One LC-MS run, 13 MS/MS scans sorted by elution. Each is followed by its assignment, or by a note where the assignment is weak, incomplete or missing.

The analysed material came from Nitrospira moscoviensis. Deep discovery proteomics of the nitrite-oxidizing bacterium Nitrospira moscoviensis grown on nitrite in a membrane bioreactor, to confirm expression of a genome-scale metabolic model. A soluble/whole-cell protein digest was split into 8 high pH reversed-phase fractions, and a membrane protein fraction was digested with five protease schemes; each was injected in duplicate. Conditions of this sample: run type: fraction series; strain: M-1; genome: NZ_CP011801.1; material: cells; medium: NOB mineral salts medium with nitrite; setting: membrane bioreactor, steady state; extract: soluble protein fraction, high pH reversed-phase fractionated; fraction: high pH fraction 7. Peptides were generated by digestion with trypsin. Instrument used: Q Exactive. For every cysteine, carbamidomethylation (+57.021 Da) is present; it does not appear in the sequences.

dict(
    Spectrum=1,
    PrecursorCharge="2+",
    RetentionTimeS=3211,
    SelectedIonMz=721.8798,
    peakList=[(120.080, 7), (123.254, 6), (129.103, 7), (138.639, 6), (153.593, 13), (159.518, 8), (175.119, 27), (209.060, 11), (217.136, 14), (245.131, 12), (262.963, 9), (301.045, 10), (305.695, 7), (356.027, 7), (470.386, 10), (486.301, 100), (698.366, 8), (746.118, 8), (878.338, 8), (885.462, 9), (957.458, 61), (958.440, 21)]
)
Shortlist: {"MLAWSRPDPLTR": 0.90}
Modifications: none
Observed mass: 1441.745 Da
Fragment assignments: 486.301: y4, 957.458: b8, 175.119: y1, 217.136: a2, 245.131: b2

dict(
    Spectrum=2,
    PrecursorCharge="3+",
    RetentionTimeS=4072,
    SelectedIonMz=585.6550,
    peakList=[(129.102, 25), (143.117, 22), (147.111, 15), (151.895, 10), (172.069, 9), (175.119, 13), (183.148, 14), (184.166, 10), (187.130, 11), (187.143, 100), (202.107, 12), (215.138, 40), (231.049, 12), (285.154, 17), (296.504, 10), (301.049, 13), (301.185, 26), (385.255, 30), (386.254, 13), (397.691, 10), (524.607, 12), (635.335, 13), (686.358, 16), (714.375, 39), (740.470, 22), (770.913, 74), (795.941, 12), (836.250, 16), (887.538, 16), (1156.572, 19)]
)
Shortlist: {"TLLGTSSGPVRWDLPR": 0.90}
Modifications: none
Observed mass: 1753.943 Da
Fragment assignments: 187.143: a2, 770.913: y14^2+, 215.138: b2, 714.375: y13^2+, 385.255: y3, 686.358: y5, 175.119: y1, 635.335: y11^2+
Likely interfering peptide: NGLFGAIVVGPK (2+), giving 147.111: y1, 172.069: b2, 285.154: b3, 301.185: y3, 740.470: y8, 887.538: y9

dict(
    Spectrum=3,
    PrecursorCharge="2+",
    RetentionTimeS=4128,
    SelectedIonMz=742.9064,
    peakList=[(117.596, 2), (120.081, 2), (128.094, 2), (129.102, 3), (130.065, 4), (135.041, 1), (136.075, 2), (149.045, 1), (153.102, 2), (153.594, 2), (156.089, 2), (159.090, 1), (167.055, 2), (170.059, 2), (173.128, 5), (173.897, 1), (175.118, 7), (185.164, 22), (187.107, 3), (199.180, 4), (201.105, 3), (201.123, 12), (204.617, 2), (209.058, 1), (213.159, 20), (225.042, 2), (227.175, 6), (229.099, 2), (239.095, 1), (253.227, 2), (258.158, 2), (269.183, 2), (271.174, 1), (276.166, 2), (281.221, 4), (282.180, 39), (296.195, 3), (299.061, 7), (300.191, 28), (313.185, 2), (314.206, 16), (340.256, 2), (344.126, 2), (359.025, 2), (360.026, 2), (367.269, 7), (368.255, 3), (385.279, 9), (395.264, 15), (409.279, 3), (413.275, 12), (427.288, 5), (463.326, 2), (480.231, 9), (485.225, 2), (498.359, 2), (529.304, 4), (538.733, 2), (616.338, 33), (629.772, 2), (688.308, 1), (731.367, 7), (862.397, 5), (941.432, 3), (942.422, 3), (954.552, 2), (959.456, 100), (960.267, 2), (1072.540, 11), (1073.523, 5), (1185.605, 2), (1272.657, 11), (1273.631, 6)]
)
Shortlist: {"IVSLLPMDSGPVTR": 0.99}
Modifications: none
Observed mass: 1483.798 Da
Fragment assignments: 959.456: y9, 282.180: b3-H2O, 616.338: y6, 300.191: b3, 185.164: a2, 213.159: b2, 314.206: internal SLL, 395.264: b4-H2O, 201.123: internal SL, 413.275: b4, 1072.540: y10, 1272.657: y12, 385.279: a4, 480.231: y9^2+, 731.367: y7, 175.118: y1, 227.175: internal LL, 862.397: y8, 173.128: internal SL-CO, 529.304: y5, 199.180: internal LL-CO, 201.105: internal PM-CO, 296.195: internal SLL-H2O, 187.107: internal VS, 942.422: y9-NH3, 344.126: internal PMD, 258.158: y2-H2O, 276.166: y2, 229.099: internal PM

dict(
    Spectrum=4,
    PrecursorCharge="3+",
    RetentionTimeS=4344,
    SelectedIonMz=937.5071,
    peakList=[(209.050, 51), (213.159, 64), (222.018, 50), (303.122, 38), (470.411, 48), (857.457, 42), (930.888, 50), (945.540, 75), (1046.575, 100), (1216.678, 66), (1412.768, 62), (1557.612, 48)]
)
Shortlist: {"IVVGENRPFPTGQAQGITGGTLVTIER": 0.60}
Observed mass: 2809.499 Da
Fragment assignments: 1046.575: y10, 945.540: y9, 1216.678: y12, 213.159: b2

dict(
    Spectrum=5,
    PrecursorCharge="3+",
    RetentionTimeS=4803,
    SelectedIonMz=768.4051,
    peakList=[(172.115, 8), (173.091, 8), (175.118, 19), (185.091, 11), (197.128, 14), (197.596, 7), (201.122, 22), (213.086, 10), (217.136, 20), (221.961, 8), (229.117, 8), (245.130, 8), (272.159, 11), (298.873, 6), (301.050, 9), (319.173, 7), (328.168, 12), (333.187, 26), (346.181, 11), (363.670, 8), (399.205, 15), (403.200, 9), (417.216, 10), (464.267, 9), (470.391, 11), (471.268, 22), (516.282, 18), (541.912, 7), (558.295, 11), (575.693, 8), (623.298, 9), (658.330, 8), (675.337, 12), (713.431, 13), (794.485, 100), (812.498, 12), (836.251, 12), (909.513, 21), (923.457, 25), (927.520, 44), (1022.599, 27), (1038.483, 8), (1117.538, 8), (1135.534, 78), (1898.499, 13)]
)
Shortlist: {"LGAKPVFVDIQPDTFNLDSAR": 0.90}
Modifications: none
Observed mass: 2302.193 Da
Fragment assignments: 794.485: b8-H2O, 1135.534: y10, 927.520: b9, 1022.599: b10-H2O, 333.187: y3, 923.457: y8, 201.122: internal DI-CO, 909.513: b9-H2O, 175.118: y1, 197.128: internal PV, 713.431: b7, 675.337: y6, 812.498: b8, 185.091: internal PD-CO, 213.086: internal PD, 623.298: y11-H2O^2+, 464.267: b9^2+, 403.200: y7-NH3^2+, 1038.483: y9, 229.117: internal DI

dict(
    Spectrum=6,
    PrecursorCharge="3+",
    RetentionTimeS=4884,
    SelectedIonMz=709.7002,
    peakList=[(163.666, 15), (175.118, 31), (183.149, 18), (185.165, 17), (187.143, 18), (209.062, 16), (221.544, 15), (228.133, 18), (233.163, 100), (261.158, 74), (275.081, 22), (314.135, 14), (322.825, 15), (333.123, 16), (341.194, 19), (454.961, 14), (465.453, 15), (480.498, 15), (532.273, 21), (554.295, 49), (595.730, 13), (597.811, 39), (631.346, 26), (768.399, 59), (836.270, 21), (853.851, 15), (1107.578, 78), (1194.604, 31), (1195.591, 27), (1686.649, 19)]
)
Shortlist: {"LFINCATLSPEIHVDIER": 0.90}
Modifications: only the fixed ones
Observed mass: 2126.079 Da
Fragment assignments: 233.163: a2, 1107.578: y9, 261.158: b2, 768.399: y6, 554.295: y9^2+, 597.811: y10^2+, 1194.604: y10, 175.118: y1, 631.346: y5, 275.081: internal NC, 532.273: y4, 228.133: internal IN, 333.123: internal CAT, 314.135: internal SPE

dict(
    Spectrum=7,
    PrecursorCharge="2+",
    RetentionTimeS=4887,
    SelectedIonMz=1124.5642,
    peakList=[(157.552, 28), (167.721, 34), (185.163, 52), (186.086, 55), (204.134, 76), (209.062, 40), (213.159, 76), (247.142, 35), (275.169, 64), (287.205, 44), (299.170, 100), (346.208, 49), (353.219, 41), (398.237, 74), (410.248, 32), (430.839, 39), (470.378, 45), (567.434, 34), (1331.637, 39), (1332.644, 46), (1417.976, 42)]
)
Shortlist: {"VLGQVFLCPCHLSIYDAAGK": 0.90}
Modifications: only the fixed ones
Observed mass: 2247.114 Da
Fragment assignments: 299.170: internal LGQ, 213.159: b2, 204.134: y2, 398.237: b4, 275.169: y3, 186.086: internal GQ, 185.163: a2, 346.208: y4, 1332.644: y12 13C, 1331.637: y12, 247.142: internal VF

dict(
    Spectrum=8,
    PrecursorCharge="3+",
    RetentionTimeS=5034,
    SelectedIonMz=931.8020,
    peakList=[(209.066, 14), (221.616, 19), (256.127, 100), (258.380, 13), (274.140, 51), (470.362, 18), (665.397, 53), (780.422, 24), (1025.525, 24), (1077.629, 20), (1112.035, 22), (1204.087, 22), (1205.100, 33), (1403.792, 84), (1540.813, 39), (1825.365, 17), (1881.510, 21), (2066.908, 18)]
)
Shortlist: {"SSVINAGDGWHEHPTQALLDLYTIR": 0.90}
Modifications: none
Observed mass: 2792.384 Da
Fragment assignments: 256.127: b3-H2O, 1403.792: y12, 665.397: y5, 274.140: b3, 1025.525: y17^2+, 780.422: y6, 1204.087: y21^2+, 1077.629: y9

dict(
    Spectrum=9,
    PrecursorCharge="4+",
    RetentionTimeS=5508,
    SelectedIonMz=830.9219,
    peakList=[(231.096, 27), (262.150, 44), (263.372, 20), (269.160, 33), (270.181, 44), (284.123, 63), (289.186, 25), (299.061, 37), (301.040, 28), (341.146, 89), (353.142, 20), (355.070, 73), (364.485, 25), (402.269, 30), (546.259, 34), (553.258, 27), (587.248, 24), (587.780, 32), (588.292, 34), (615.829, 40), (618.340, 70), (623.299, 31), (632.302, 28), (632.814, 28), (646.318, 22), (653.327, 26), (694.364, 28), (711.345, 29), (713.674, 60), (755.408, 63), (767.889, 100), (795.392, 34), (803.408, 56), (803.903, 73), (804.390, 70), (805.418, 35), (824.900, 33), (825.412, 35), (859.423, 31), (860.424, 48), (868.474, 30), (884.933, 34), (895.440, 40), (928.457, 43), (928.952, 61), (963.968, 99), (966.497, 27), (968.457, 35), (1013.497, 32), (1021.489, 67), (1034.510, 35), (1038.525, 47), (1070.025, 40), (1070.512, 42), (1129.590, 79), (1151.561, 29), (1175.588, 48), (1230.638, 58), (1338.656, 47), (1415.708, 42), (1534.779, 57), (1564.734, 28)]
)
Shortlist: {"APGADGADVTIHGTITELSVNATGGFLHTDLAAK": 0.90}
Modifications: none
Observed mass: 3319.658 Da
Fragment assignments: 341.146: internal PGAD, 1129.590: y11, 803.903: b17^2+, 618.340: y6, 755.408: y7, 1230.638: y12, 860.424: b18^2+, 1415.708: y14, 615.829: y12^2+, 968.457: b11, 623.299: b14-H2O^2+, 868.474: y8, 402.269: y4, 632.302: b14^2+, 553.258: b12^2+, 289.186: y3

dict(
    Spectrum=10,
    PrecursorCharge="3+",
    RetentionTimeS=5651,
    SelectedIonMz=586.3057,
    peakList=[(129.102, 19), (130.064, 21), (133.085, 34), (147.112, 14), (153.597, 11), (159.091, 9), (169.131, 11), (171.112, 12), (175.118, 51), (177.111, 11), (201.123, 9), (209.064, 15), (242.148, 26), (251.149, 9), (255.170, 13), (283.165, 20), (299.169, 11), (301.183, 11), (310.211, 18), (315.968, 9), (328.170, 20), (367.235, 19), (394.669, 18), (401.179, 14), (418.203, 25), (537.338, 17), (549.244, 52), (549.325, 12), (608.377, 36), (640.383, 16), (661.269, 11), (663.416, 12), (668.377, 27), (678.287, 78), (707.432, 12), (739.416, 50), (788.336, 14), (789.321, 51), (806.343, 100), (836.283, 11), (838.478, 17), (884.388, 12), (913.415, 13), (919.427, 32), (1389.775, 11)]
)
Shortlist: {"MPVLGGLAVLQEMNER": 0.99}
Modifications: none
Observed mass: 1755.895 Da
Fragment assignments: 806.343: y6, 678.287: y5, 549.244: y4, 175.118: y1, 789.321: y6-NH3, 739.416: b8, 919.427: y7, 668.377: b7, 242.148: internal LQ, 418.203: y3, 328.170: b3, 367.235: internal PVLG, 394.669: y6-H2O^2+, 310.211: internal PVL, 838.478: b9, 537.338: internal PVLGGL, 640.383: a7, 788.336: y6-H2O, 401.179: y3-NH3, 171.112: internal LG, 299.169: internal GGLA

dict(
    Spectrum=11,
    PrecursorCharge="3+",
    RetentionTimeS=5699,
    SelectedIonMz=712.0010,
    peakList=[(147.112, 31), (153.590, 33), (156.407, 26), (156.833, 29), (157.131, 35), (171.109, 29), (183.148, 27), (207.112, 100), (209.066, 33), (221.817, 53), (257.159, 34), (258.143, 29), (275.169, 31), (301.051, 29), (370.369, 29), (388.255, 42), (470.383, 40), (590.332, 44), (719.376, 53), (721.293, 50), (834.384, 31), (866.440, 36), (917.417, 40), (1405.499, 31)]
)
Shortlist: {"SFGYHELTFDAFEMALQK": 0.90}
Modifications: none
Observed mass: 2132.981 Da
Fragment assignments: 207.112: a2, 719.376: y6, 721.293: b6, 590.332: y5, 388.255: y3, 917.417: b8-H2O, 866.440: y7, 257.159: y2-H2O, 834.384: b7, 147.112: y1, 275.169: y2, 258.143: y2-NH3

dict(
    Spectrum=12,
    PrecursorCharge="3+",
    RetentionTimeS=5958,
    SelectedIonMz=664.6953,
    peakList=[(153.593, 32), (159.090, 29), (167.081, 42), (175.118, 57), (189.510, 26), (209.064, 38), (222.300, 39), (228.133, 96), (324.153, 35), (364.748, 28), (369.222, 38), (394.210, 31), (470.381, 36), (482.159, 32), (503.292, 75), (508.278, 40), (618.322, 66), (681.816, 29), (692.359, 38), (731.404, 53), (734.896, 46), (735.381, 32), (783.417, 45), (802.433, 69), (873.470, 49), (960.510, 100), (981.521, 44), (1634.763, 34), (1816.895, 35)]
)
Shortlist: {"LNPSLPPEAISAAIDQLSR": 0.90}
Modifications: none
Observed mass: 1991.064 Da
Fragment assignments: 960.510: y9, 228.133: b2, 503.292: y4, 802.433: y7, 618.322: y5, 175.118: y1, 731.404: y6, 873.470: y8, 508.278: b5-NH3, 324.153: internal PPE, 394.210: b4-H2O

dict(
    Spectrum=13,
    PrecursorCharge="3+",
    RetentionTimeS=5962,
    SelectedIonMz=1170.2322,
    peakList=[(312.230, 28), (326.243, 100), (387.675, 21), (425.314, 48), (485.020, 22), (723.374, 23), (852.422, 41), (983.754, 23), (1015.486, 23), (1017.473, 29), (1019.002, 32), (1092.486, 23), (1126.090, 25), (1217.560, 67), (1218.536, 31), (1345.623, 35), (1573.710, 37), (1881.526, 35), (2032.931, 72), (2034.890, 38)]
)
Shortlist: {"VLLVVNTASFCGNTPQYADLQAMYEQYKER": 0.90}
Modifications: only the fixed ones
Observed mass: 3507.675 Da
Fragment assignments: 326.243: b3, 2032.931: y16, 1217.560: y9, 425.314: b4, 852.422: y6, 1573.710: y12, 1345.623: y10, 312.230: internal LVV, 723.374: y5, 1015.486: y7